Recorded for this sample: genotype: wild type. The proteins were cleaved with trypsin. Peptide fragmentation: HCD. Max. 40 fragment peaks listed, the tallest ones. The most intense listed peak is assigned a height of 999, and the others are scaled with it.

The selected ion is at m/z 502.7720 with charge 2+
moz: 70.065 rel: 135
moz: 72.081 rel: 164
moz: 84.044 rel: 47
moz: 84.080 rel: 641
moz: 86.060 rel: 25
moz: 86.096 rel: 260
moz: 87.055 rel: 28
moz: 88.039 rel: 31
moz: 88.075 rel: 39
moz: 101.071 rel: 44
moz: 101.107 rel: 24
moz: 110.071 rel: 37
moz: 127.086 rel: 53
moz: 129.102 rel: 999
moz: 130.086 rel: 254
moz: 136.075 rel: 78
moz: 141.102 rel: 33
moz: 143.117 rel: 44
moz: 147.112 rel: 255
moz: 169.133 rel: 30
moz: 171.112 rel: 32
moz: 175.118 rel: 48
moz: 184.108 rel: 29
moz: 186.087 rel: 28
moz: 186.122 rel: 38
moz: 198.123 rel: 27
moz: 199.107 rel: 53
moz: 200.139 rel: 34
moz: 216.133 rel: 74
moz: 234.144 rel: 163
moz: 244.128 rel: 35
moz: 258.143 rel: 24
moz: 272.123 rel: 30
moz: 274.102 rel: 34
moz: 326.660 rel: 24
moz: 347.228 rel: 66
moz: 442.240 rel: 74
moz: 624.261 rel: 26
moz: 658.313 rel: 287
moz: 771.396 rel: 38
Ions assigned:
* 84.080 = imm. K-NH3
* 86.096 = imm. L/I
* 88.039 = imm. D
* 101.107 = imm. K
* 129.102 = y1-H2O
* 130.086 = y1-NH3
* 147.112 = y1
* 216.133 = y2-H2O
* 234.144 = y2
* 347.228 = y3
* 442.240 = b3
* 658.313 = b5
* 771.396 = b6
Possible peptides:
1. (cam)-RIDTDLSK | 70%
Neutral mass: 1003.529 Da